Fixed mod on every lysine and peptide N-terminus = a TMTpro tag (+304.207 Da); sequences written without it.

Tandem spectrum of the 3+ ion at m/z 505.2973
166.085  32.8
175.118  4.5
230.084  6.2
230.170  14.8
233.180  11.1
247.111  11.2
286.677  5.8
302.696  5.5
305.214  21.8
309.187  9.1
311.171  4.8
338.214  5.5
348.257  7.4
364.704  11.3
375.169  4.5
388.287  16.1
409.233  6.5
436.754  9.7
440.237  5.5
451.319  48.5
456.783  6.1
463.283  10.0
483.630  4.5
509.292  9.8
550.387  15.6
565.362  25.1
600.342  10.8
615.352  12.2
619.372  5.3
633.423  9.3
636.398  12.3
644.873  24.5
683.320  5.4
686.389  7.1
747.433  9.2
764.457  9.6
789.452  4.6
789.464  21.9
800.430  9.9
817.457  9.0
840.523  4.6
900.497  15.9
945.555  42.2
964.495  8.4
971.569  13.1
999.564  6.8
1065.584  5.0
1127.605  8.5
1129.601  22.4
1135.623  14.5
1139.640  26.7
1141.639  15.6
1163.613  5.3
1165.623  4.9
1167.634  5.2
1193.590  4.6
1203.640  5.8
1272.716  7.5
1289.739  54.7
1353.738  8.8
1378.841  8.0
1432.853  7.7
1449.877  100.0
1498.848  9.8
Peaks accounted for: y1 451.32, y2 550.39, b5 817.46, b5++ 409.23, b6 964.50, y3-CH4SO 633.42, b3-NH3 615.35, b4-NH3 686.39, b5-NH3 800.43, b6-CH4SO 900.50, b7-CH4SO 999.56, a5 789.46, cleaved tag 305.21
Best match: RGNANM[+15.9949]VK (fairly confident, 90%)
PTMs: oxidation on M6; Formula: C51[13C]14H114N16[15N]4O18S; Calculated mass: 1512.8692 Da; Precursor error: +0.6 ppm; Backbone bonds with an ion: 3 of 7; Protein: Ankyrin-3 (Ank3, G5E8K5); Location: 261-268; Precursor neutral mass: 1512.870 Da; Order not fixed by the main ion series: R1-N5

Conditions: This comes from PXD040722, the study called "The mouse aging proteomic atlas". The sample is from Mus musculus. Conditions of this sample: strain: C57BL/6J; genotype: wild type; mixed in run: ages 6, 15, 24 and 30 months. Protein digestion was performed with trypsin. The instrument in this experiment was Orbitrap Fusion Lumos.